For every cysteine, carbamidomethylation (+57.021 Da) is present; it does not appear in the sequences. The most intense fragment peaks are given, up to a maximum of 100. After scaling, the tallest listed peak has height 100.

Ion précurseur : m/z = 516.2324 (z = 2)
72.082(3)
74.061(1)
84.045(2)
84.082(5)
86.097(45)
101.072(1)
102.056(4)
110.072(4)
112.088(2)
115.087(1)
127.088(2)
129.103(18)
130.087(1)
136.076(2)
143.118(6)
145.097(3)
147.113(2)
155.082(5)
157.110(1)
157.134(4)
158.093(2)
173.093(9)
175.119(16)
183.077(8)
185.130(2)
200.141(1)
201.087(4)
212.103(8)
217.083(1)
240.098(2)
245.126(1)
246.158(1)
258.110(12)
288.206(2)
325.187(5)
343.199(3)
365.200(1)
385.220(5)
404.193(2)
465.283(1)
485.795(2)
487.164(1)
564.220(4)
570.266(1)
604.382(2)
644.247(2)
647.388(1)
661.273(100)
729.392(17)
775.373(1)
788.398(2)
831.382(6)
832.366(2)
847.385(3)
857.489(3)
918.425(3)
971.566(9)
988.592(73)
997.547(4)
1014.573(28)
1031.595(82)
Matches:
1. EAGLPCNDR [0.99]
Precursor error: +0.1 ppm
Intensity explained: 40%
Backbone bonds with an ion: 6 of 8
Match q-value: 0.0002
Residues whose order the peaks leave open: E1-A2, N7-D8
Assignments: y1 +R 175.119 | y3 +ND 404.193 | y4 +C 564.220 | y5 +P 661.273 | y7 +GL 831.382 | b2 +EA 201.087 | b3 +G 258.110 | y1-H2O 157.110 | y1-NH3 158.093 | y5-NH3 644.247 | b2-H2O 183.077 | b3-H2O 240.098 | a1 102.056 | a2 173.093 | int PCND 487.164 | E-H2O immonium 84.045 | L/I immonium 86.097 | R-NH3 immonium 112.088

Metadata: The sample was prepared from Enterobacter cloacae. Experimental condition: strain: ATCC 23355; material: cell lysate; extract: streptavidin enrichment of click-labelled proteins. Proteolysis was carried out with trypsin. Data acquired on Q Exactive Plus. Fragment m/z values are singly charged equivalents where a charge could be assigned, and as recorded otherwise.